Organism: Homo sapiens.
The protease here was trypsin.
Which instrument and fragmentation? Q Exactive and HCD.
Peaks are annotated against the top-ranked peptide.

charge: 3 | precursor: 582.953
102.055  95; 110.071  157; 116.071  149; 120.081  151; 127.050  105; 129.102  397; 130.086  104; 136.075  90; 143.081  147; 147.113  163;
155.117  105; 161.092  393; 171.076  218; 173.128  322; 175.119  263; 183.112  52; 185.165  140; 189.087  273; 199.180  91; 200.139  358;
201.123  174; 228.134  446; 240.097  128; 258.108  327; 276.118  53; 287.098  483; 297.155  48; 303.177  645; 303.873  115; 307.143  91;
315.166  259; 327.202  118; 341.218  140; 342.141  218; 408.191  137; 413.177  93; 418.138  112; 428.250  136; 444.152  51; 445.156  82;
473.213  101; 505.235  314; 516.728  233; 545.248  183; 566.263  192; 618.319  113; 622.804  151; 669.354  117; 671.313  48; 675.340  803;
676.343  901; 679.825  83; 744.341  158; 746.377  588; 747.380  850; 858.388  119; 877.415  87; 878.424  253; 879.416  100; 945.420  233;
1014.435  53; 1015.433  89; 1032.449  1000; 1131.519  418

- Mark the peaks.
  147.113 = y1 | 307.143 = y2 | 408.191 = y3 | 545.248 = y4 | 744.341 = y6 | 858.388 = y7 | 945.420 = y8 | 473.213 = y8++ | 1032.449 = y9 | 516.728 = y9++ | 1131.519 = y10 | 566.263 = y10++ | 622.804 = y11++ | 679.825 = y12++ | 189.087 = b2 | 276.118 = b3 | 129.102 = y1-H2O | 130.086 = y1-NH3 | 1014.435 = y9-H2O | 671.313 = y12-NH3++ | 171.076 = b2-H2O | 258.108 = b3-H2O | 161.092 = a2 | 297.155 = int(SIN-H2O) | 315.166 = int(SIN) | 327.202 = int(NLV) | 341.218 = int(INL) | 428.250 = int(SINL) | 110.071 = imm(H)

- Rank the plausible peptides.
  TSSINLVSSNAQHTC(cam)K, confident, 99%

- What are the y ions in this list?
  y1, y2, y3, y4, y6, y7, y8, y9, y10, y11 and y12.